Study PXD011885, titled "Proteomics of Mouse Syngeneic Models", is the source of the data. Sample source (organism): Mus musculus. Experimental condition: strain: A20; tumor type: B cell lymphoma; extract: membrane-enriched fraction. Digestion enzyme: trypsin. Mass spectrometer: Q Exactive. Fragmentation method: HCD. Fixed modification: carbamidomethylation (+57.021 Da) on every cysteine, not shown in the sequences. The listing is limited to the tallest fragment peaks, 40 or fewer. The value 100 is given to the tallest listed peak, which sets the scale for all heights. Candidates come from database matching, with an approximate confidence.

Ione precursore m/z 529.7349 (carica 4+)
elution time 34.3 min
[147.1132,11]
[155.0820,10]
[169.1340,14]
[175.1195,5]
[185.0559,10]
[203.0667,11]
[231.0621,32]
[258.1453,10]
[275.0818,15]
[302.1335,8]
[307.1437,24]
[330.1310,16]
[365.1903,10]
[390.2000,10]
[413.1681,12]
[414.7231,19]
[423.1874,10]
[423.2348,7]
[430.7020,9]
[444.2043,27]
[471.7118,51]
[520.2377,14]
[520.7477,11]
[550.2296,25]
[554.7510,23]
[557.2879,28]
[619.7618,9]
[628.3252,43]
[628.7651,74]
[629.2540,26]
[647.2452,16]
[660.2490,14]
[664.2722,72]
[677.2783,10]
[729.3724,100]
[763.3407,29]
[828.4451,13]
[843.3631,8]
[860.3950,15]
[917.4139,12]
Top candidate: KGDEDDKGPPCGPVNCNEK (99%)
PTMs: only the fixed ones; Chemical formula: C84H134N26O34S2; Precursor error: +5.1 ppm; Share of listed intensity explained: 49%; Bonds covered: 11 of 18; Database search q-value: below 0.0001; Protein: Proteasome activator complex subunit 1 (Psme1, P97371); Protein's organism: Mus musculus; Order not fixed by the main ion series: K1-D6, K7-G8, N17-E18
What each peak is:
[147.1132,11] "y1"
[155.0820,10] "internal GP"
[169.1340,14] "unknown"
[175.1195,5] "unknown"
[185.0559,10] "unknown"
[203.0667,11] "unknown"
[231.0621,32] "unknown"
[258.1453,10] "y2-H2O"
[275.0818,15] "internal NC"
[302.1335,8] "unknown"
[307.1437,24] "unknown"
[330.1310,16] "unknown"
[365.1903,10] "unknown"
[390.2000,10] "y3"
[413.1681,12] "b4-NH3"
[414.7231,19] "unknown"
[423.1874,10] "b8++"
[423.2348,7] "unknown"
[430.7020,9] "y7++"
[444.2043,27] "unknown"
[471.7118,51] "b9++"
[520.2377,14] "b10++"
[520.7477,11] "unknown"
[550.2296,25] "y4"
[554.7510,23] "unknown"
[557.2879,28] "unknown"
[619.7618,9] "b12-H2O++"
[628.3252,43] "unknown"
[628.7651,74] "b12++"
[629.2540,26] "unknown"
[647.2452,16] "y5-NH3"
[660.2490,14] "b6"
[664.2722,72] "y5"
[677.2783,10] "unknown"
[729.3724,100] "unknown"
[763.3407,29] "y6"
[828.4451,13] "unknown"
[843.3631,8] "y7-NH3"
[860.3950,15] "y7"
[917.4139,12] "y8"
Probably co-isolated: DDVTALHCK [z=2] - 231.0621 [b2] | 307.1437 [y2] | 330.1310 [b3] | 444.2043 [y3] | 557.2879 [y4] | 628.3252 [y5] | 729.3724 [y6] | 828.4451 [y7]